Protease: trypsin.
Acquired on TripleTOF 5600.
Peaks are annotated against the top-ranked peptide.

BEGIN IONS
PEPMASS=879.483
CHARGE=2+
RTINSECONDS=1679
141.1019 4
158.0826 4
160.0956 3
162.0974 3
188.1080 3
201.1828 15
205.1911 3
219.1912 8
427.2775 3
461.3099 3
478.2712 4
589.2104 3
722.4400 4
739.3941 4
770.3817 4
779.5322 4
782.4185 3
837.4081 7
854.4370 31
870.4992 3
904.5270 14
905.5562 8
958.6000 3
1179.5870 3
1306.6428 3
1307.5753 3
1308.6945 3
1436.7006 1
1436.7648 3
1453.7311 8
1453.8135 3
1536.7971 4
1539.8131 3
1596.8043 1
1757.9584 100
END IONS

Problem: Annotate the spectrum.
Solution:
mz,ion
461.3099,b1
739.3941,b3
837.4081,b4-NH3
854.4370,b4
904.5270,y5
1179.5870,b7
1757.9584,p

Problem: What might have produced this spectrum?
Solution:
  [+304.2054]-RYDDPEVQK[+304.2054], probability 98%